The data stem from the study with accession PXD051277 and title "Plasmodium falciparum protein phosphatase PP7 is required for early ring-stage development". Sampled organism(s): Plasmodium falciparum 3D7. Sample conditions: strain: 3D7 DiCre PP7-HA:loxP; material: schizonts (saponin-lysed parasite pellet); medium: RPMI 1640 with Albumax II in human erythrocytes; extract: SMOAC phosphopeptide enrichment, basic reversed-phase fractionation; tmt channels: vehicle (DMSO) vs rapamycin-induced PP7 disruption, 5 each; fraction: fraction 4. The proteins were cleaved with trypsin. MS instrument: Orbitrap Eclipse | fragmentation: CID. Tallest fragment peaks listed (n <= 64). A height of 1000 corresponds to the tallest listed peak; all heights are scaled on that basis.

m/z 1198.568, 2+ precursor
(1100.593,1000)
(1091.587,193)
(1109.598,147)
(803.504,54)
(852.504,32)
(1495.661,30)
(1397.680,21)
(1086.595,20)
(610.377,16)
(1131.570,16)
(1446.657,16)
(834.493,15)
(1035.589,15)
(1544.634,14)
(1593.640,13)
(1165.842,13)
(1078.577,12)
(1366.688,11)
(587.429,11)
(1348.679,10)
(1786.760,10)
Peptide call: (+229.16)-K(+229.16)TDYS(+79.97)S(+79.97)EDEIYAK(+229.16) 90%
Molecular formula: C91[13C]12H163N18[15N]3O39P2 | Monoisotopic mass: 2395.1206 Da | Share of listed intensity explained: 14% | Residues whose order the peaks leave open: T2-D3, Y4-D8, E9-I10, Y11-K13
Fragment annotation: 587.429 b1 | 610.377 y3 | 803.504 b3 | 834.493 y5-H2O | 852.504 y5 | 1035.589 b5-H3PO4 | 1446.657 b8-H3PO4 | 1495.661 y10-H3PO4 | 1544.634 b8 | 1593.640 y10 | 1786.760 b10